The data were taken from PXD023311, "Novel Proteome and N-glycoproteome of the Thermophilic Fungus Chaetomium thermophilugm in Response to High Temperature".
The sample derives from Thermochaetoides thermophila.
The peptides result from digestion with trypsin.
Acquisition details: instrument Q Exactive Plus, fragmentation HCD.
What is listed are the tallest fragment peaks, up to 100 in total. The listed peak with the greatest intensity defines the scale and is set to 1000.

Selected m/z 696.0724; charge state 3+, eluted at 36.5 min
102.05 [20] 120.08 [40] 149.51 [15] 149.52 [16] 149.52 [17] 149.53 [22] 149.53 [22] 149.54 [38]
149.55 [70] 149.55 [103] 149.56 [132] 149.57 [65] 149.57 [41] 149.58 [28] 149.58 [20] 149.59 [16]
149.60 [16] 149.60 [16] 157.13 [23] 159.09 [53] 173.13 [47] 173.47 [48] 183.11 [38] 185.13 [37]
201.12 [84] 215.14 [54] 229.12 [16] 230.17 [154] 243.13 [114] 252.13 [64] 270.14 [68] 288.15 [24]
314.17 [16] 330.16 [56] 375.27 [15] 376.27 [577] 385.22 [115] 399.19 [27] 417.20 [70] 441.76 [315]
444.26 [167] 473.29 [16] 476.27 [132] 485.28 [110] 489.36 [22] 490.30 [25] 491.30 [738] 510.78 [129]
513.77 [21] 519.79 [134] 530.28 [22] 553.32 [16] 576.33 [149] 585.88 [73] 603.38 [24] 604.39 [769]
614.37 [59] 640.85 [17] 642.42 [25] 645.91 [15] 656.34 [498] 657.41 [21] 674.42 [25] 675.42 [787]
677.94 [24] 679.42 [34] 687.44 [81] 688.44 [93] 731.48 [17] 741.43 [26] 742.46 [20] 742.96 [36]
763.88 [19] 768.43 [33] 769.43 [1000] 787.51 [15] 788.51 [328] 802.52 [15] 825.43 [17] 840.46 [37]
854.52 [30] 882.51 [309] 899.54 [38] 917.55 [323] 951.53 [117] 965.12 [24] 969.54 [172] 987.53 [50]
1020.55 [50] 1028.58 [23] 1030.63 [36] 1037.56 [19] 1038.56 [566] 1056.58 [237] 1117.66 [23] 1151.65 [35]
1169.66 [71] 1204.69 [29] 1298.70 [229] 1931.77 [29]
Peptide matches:
* (tmt)-VDPDILSSIEIALDK(tmt) - 0.99
Elemental formula: C88[13C]8H162N18[15N]2O30 | Error: -1.0 ppm | Bond coverage: 12 of 14 | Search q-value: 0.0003 | Protein: RNA polymerase II assembly factor Rtp1 C-terminal domain-containing protein (CTHT_0002900, G0RZG7) | Precursor neutral mass: 2085.195 Da
Fragment ions:
- 376.27: y1
- 491.30: y2
- 604.39: y3
- 675.42: y4
- 788.51: y5
- 917.55: y6
- 1030.63: y7
- 1117.66: y8
- 1204.69: y9
- 444.26: b2
- 656.34: b4
- 769.43: b5
- 882.51: b6
- 969.54: b7
- 1056.58: b8
- 1169.66: b9
- 1298.70: b10
- 473.29: y2-H2O
- 657.41: y4-H2O
- 899.54: y6-H2O
- 951.53: b7-H2O
- 1038.56: b8-H2O
- 1151.65: b9-H2O
- 741.43: a5
- 854.52: a6
- 1028.58: a8
- 157.13: int(IA-CO)
- 173.13: int(LS-CO)
- 183.11: int(LS-H2O)
- 185.13: int(IA)
- 201.12: int(LS)
- 215.14: int(IE-CO)
- 229.12: int(DI)
- 243.13: int(IE)
- 270.14: int(LSS-H2O)
- 288.15: int(LSS)
- 314.17: int(EIA)
- 330.16: int(SIE)
- 417.20: int(SSIE)
- 102.05: Imm-E
- 230.17: tag ion